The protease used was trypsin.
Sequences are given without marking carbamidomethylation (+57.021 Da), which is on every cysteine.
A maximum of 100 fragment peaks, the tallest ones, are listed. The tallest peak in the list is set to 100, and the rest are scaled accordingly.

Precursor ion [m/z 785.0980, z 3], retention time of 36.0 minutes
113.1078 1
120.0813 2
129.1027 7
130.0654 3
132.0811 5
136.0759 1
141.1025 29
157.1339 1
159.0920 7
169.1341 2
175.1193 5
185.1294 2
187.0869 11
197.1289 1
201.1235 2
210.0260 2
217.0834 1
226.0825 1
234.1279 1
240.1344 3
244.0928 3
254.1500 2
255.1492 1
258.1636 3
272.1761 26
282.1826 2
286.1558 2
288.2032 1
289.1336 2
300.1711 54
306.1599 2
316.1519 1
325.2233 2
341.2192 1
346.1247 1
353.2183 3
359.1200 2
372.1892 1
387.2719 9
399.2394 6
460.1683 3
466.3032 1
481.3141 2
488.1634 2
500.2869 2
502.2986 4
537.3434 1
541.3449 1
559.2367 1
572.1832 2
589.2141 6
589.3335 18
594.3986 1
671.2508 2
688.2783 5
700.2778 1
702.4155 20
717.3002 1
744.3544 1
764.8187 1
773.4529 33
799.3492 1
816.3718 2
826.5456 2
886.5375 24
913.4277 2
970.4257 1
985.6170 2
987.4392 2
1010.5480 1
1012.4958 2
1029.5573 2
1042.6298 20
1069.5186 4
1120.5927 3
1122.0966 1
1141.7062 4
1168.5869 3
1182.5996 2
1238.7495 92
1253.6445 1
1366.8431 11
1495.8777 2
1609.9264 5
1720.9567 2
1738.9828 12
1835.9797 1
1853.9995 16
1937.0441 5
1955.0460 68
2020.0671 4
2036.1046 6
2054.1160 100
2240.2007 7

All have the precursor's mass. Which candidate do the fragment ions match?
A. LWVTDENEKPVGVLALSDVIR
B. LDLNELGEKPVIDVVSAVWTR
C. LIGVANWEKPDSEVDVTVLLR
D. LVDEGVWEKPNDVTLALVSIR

Option: A; peptide: LWVTDENEKPVGVLALSDVIR.

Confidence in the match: 0.99
What each peak is: 157.1339 internal-LA-CO, 159.0920 W immonium, 169.1341 internal-PV-CO, 175.1193 y1, 185.1294 internal-LA, 197.1289 internal-PV, 201.1235 internal-VT, 217.0834 internal-TD, 226.0825 internal-EN-H2O, 244.0928 internal-EN, 254.1500 internal-PVG, 272.1761 a2, 286.1558 internal-WV, 288.2032 y2, 300.1711 b2, 316.1519 internal-VTD, 325.2233 internal-KPV, 341.2192 internal-GVLA, 346.1247 internal-TDE, 353.2183 internal-PVGV, 359.1200 internal-DEN, 372.1892 internal-NEK, 387.2719 y3, 399.2394 b3, 460.1683 internal-TDEN, 466.3032 internal-PVGVL, 488.1634 internal-DENE, 500.2869 b4, 502.2986 y4, 537.3434 internal-PVGVLA, 589.3335 y5, 702.4155 y6, 744.3544 b6, 773.4529 y7, 886.5375 y8, 970.4257 b8-NH3, 987.4392 b8, 1042.6298 y10, 1120.5927 y20²⁺, 1141.7062 y11, 1238.7495 y12, 1366.8431 y13, 1495.8777 y14, 1609.9264 y15, 1720.9567 y16-H2O, 1738.9828 y16, 1835.9797 y17-H2O, 1853.9995 y17, 1937.0441 y18-H2O, 1955.0460 y18, 2036.1046 y19-H2O, 2054.1160 y19, 2240.2007 y20